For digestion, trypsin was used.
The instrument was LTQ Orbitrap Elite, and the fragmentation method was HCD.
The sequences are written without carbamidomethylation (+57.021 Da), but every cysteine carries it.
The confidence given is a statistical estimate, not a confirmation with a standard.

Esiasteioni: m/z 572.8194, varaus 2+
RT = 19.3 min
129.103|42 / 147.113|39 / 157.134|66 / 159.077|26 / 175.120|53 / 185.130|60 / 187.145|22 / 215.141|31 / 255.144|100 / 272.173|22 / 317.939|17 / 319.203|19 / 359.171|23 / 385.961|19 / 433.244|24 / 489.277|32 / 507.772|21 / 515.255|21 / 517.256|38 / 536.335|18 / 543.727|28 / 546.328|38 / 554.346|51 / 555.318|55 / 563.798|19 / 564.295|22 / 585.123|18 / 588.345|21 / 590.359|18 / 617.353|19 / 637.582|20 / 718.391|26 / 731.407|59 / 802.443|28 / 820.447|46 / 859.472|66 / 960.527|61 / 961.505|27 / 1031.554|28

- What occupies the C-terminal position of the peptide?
  K, lysine.

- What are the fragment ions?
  {"y1": 147.113, "y3": 319.203, "y4": 433.244, "y5": 546.328, "y6": 617.353, "y7": 731.407, "y8": 802.443, "y9": 859.472, "y10": 960.527, "y11": 1031.554, "b2": 185.130, "y1-H2O": 129.103, "y11-NH3^2+": 507.772, "a2": 157.134, "precursor-NH3^2+": 564.295, "internal TG": 159.077}

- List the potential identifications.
  1) LATGANALNTAK: 99%

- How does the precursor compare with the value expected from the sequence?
  With a calculated m/z of 572.8197, the error comes to -0.5 ppm.

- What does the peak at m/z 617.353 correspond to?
  m/z 617.353 is labelled y6, which refers to the last 6 residues (ALNTAK), charge 1+.

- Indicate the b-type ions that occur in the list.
  b2.

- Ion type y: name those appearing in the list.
  y1, y3, y4, y5, y6, y7, y8, y9, y10 and y11.